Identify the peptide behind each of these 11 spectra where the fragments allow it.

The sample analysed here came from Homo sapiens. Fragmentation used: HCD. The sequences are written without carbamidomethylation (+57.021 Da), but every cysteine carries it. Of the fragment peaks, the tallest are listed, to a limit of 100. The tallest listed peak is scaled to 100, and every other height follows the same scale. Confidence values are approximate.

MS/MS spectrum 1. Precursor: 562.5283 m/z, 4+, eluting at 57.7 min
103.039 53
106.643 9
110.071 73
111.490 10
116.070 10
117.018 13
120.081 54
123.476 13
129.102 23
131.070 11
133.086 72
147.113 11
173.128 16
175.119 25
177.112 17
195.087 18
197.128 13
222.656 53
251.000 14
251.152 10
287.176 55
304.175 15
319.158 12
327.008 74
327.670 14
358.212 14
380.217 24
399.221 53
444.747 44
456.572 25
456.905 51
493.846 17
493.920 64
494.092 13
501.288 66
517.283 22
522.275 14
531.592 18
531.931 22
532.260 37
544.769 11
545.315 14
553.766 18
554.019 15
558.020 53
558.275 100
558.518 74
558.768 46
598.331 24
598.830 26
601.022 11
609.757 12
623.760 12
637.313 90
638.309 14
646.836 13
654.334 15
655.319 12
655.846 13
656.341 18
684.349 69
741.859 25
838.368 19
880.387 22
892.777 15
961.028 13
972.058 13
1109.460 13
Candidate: FRAFDQDGDGHITVDELRR 0.99
Share of listed intensity explained: 52%
Annotated peaks: {"imm. H": 110.071, "imm. F": 120.081, "y(1)": 175.119, "int(GH)": 195.087, "y(3)(2+)": 222.656, "int(HI)": 251.152, "y(4)(2+)": 287.176, "b(2)": 304.175, "b(5)(2+)": 319.158, "y(9)(3+)": 380.217, "y(10)(3+)": 399.221, "y(7)(2+)": 444.747, "y(12)(3+)": 456.572, "y(8)(2+)": 501.288, "b(4)": 522.275, "prec-18(4+)": 558.020, "prec-17(4+)": 558.275, "y(10)(2+)": 598.331, "y(10)(2+) isotope": 598.830, "b(11)(2+)": 623.760, "b(5)": 637.313, "y(11)-18(2+)": 646.836, "y(11)(2+)": 655.846, "y(11)(2+) isotope": 656.341, "y(12)(2+)": 684.349, "y(13)(2+)": 741.859, "b(7)": 880.387, "b(10)": 1109.460}

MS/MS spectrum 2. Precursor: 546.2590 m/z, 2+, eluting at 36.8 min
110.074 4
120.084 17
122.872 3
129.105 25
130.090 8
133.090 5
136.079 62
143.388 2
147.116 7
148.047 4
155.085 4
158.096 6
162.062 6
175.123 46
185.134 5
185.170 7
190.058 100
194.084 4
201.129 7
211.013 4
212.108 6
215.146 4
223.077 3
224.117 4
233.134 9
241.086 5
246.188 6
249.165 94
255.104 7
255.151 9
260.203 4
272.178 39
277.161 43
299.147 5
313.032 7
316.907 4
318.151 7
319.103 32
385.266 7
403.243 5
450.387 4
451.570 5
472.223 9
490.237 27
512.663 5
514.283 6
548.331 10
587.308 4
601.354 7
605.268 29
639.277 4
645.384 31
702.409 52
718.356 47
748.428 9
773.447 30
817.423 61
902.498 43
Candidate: (+42.01)-M(+15.99)EAGPYLPR 0.60
Annotated peaks: {"y(5)": 645.384}

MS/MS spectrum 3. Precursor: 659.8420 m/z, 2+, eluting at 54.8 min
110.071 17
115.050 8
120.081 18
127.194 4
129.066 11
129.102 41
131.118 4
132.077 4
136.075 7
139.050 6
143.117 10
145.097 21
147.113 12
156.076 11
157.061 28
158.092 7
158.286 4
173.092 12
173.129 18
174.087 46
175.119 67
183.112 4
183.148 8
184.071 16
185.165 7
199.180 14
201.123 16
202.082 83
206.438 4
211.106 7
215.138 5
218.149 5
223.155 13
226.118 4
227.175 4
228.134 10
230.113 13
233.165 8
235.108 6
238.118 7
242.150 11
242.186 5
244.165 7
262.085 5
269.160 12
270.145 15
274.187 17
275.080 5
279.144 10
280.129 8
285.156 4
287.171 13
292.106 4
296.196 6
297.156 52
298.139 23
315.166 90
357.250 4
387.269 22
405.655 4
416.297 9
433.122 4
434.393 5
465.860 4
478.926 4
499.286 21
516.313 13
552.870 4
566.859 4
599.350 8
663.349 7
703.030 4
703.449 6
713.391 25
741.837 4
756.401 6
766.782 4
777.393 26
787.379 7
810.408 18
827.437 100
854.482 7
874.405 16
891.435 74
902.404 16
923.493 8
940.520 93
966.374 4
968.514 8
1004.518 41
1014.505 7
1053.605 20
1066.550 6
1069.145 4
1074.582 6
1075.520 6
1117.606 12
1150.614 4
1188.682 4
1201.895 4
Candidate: NSLLNNM(+15.99)ELVR 0.99
Share of listed intensity explained: 63%
Annotated peaks: {"y(1)-17": 158.092, "int(SL-28)": 173.129, "a(2)": 174.087, "y(1)": 175.119, "int(SL-18)": 183.112, "b(2)-18": 184.071, "int(LL-28)": 199.180, "int(SL)": 201.123, "b(2)": 202.082, "int(LL)": 227.175, "int(LN)": 228.134, "int(NM(+15.99))": 262.085, "y(2)": 274.187, "a(3)": 287.171, "b(3)-18": 297.156, "b(3)-17": 298.139, "b(3)": 315.166, "y(3)": 387.269, "y(4)-17": 499.286, "y(4)": 516.313, "y(5)-64": 599.350, "y(5)": 663.349, "y(6)-64": 713.391, "y(6)": 777.393, "y(7)-64": 827.437, "y(7)-17": 874.405, "y(7)": 891.435, "y(8)-64": 940.520, "y(8)": 1004.518, "y(9)-64": 1053.605, "y(9)": 1117.606}

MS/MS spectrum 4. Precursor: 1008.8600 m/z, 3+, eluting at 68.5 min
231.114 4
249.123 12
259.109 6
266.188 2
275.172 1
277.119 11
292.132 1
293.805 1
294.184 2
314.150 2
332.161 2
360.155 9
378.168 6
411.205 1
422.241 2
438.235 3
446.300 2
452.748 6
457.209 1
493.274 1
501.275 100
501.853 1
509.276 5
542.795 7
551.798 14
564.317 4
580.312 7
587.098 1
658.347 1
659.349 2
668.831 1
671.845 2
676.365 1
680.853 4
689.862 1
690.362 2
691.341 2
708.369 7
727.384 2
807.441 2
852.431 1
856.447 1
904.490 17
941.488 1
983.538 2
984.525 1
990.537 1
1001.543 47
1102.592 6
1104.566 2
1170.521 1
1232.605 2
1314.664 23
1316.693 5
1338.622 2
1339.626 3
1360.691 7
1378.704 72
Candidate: LGN(+0.98)VLVCVLAHHFGKEFTPPVQAAYQK 0.85
Share of listed intensity explained: 84%
Annotated peaks: {"int(FT-18)": 231.114, "int(FT)": 249.123, "int(EF-18)": 259.109, "y(2)": 275.172, "int(EF)": 277.119, "int(YQ)": 292.132, "int(PPV)": 294.184, "int(EFT-18)": 360.155, "int(EFT)": 378.168, "int(PPVQ)": 422.241, "y(3)": 438.235, "y(8)(2+)": 452.748, "int(PPVQA)": 493.274, "y(9)(2+)": 501.275, "y(4)": 509.276, "y(10)-18(2+)": 542.795, "y(10)(2+)": 551.798, "int(PPVQAA)": 564.317, "y(5)": 580.312, "y(12)-18(2+)": 680.853, "y(6)-17": 691.341, "y(6)": 708.369, "y(7)": 807.441, "y(8)": 904.490, "y(9)-17": 984.525, "y(9)": 1001.543, "y(10)": 1102.592, "y(12)-18": 1360.691, "y(12)": 1378.704}

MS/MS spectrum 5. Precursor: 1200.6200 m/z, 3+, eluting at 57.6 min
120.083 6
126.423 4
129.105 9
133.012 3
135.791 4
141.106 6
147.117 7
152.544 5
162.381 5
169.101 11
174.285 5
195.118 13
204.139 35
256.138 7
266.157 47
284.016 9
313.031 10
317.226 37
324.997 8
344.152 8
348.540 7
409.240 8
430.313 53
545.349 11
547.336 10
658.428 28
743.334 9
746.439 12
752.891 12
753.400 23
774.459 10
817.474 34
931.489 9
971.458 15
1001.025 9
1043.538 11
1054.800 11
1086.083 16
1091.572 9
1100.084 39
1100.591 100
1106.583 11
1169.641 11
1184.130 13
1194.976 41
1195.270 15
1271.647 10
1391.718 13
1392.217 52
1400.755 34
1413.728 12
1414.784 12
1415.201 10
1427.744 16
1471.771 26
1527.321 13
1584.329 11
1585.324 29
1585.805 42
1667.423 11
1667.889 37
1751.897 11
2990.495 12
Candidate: PPAPALAQAPSMESRPPAQTSLPASSGLDDLDLLGK as its M+1 isotope 0.60
Annotated peaks: {"y(1)-18": 129.105, "y(1)": 147.117, "b(2)": 195.118, "y(2)": 204.139, "b(3)": 266.157, "y(3)": 317.226, "y(4)": 430.313, "b(6)": 547.336, "y(6)": 658.428, "b(8)": 746.439, "b(15)(2+)": 752.891, "b(9)": 817.474, "b(21)(2+)": 1043.538, "b(22)-17(2+)": 1091.572, "b(22)(2+)": 1100.084, "b(22)(2+) isotope": 1100.591, "y(23)(2+)": 1169.641, "b(24)(2+)": 1184.130, "y(27)(2+)": 1391.718, "y(27)(2+) isotope": 1392.217, "y(14)": 1400.755, "b(29)(2+)": 1413.728, "b(18)-18": 1751.897}

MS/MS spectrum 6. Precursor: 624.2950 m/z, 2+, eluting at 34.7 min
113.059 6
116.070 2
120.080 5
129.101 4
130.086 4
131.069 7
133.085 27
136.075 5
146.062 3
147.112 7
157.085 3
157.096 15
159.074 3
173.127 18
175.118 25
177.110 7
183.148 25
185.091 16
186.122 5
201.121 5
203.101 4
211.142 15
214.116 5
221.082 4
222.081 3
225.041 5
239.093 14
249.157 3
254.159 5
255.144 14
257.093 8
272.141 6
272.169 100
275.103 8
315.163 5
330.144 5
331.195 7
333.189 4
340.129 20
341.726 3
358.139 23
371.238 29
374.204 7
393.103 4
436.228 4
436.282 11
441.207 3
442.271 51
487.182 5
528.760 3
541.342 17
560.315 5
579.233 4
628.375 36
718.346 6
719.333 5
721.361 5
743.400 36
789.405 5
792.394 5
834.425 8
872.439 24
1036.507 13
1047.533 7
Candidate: (+42.01)-MTTEDSVAVPR 0.99
Share of listed intensity explained: 55%
Annotated peaks: {"a(1)": 146.062, "y(1)": 175.118, "int(TT-18)": 185.091, "int(TT)": 203.101, "y(2)-18": 254.159, "y(2)-17": 255.144, "b(2)-18": 257.093, "y(2)": 272.169, "b(2)": 275.103, "b(3)-18": 358.139, "y(3)": 371.238, "y(4)": 442.271, "b(4)-18": 487.182, "y(10)-18(2+)": 528.760, "y(5)": 541.342, "y(6)": 628.375, "y(7)": 743.400, "y(8)": 872.439}

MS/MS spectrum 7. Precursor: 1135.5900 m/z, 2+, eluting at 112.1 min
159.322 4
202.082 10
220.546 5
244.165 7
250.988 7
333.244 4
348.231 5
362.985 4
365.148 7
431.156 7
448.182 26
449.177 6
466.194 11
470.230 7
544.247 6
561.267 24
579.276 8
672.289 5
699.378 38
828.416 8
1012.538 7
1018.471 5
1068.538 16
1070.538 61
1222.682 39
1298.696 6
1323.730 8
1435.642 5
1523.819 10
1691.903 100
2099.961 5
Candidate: SNYTLPAAETPLALEPSSGPVR 0.90
Share of listed intensity explained: 64%
Annotated peaks: {"b(2)": 202.082, "b(3)": 365.148, "b(4)-18": 448.182, "b(4)": 466.194, "b(5)-18": 561.267, "b(5)": 579.276, "y(7)": 699.378, "y(8)": 828.416, "y(10)": 1012.538, "y(12)": 1222.682, "y(13)": 1323.730, "y(15)": 1523.819, "y(17)": 1691.903}

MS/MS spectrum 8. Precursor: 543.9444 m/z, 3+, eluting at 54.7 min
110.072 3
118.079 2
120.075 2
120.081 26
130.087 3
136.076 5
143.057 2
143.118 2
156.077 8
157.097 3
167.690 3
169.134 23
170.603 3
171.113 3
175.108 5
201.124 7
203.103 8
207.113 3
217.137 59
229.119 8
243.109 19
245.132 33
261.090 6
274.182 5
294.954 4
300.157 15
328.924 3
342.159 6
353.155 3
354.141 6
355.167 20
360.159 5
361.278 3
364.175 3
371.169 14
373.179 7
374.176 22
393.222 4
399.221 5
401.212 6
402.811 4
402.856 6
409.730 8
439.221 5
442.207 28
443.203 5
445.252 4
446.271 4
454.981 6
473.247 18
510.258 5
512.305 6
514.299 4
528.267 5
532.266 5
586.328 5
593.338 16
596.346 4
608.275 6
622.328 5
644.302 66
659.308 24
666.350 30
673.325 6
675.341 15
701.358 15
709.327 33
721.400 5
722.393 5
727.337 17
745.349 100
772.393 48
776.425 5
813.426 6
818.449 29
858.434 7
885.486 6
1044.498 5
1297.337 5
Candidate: IMEVIDAITTTAQSH 0.99
Share of listed intensity explained: 58%
Annotated peaks: {"imm. H": 110.072, "y(1)": 156.077, "int(TT-28)": 175.108, "int(EV-28)": 201.124, "int(TT)": 203.103, "a(2)": 217.137, "int(EV)": 229.119, "y(2)": 243.109, "b(2)": 245.132, "int(ME)": 261.090, "int(IDA)": 300.157, "y(3)-18": 353.155, "y(3)-17": 354.141, "int(MEV)": 360.159, "y(7)-18(2+)": 364.175, "y(3)": 371.169, "y(7)(2+)": 373.179, "b(3)": 374.176, "y(4)": 442.207, "a(4)": 445.252, "b(4)": 473.247, "b(5)": 586.328, "y(6)": 644.302, "b(6)": 701.358, "y(7)-18": 727.337, "y(7)": 745.349, "b(7)": 772.393, "y(8)": 858.434, "b(8)": 885.486, "y(10)": 1044.498}

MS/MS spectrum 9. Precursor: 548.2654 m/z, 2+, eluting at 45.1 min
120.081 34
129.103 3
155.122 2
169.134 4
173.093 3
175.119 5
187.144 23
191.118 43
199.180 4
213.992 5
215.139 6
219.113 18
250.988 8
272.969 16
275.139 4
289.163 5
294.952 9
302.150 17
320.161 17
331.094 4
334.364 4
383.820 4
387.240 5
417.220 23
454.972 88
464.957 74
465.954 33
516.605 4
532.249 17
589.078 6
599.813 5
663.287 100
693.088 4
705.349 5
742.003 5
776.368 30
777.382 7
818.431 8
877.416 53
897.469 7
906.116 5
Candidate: AFTIMDQNR 0.70 / AFTLMDQNR 0.25
I/L variants: identical fragment masses.
Annotated peaks (first sequence): {"imm. F": 120.081, "y(1)": 175.119, "int(TI-28)": 187.144, "a(2)": 191.118, "int(TI)": 215.139, "b(2)": 219.113, "y(2)": 289.163, "b(3)-18": 302.150, "b(3)": 320.161, "y(3)": 417.220, "y(4)": 532.249, "y(5)": 663.287, "y(6)": 776.368, "y(7)": 877.416}

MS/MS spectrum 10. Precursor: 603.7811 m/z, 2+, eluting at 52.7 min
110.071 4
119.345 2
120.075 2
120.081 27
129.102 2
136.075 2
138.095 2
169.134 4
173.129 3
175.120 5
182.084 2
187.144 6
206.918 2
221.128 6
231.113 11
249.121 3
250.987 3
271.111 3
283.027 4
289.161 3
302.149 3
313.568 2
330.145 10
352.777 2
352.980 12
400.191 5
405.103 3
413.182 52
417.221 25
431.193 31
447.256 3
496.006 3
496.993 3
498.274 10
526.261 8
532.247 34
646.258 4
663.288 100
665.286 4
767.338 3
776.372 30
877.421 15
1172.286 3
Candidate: (-17.03)-QAFTIMDQNR 0.99
Share of listed intensity explained: 81%
Annotated peaks: {"imm. F": 120.081, "y(1)": 175.120, "int(FT-28)": 221.128, "int(FT-18)": 231.113, "int(FT)": 249.121, "y(2)": 289.161, "a(3)": 302.149, "b(3)": 330.145, "y(3)-17": 400.191, "b(4)-18": 413.182, "y(3)": 417.221, "b(4)": 431.193, "b(5)-18": 526.261, "y(4)": 532.247, "y(5)-17": 646.258, "y(5)": 663.288, "y(6)": 776.372, "y(7)": 877.421}

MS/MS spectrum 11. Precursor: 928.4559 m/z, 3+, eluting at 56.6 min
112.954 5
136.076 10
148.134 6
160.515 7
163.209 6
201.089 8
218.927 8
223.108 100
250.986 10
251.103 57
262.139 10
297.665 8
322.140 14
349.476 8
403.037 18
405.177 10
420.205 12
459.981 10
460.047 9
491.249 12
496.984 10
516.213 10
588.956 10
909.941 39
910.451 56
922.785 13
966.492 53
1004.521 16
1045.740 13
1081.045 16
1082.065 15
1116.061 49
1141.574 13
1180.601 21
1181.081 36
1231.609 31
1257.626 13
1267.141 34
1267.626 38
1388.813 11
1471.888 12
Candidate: SYATEADIISTVEFNHTGELLATGDK as its M+1 isotope 0.90
Share of listed intensity explained: 51%
Annotated peaks: {"imm. Y": 136.076, "a(2)": 223.108, "b(2)": 251.103, "y(2)": 262.139, "b(3)": 322.140, "b(4)-18": 405.177, "y(4)": 420.205, "y(5)": 491.249, "y(17)(2+)": 909.941, "y(18)(2+)": 966.492, "y(10)": 1004.521, "y(21)(2+)": 1116.061, "y(11)": 1141.574, "y(22)(2+)": 1180.601, "y(24)-18(2+)": 1257.626}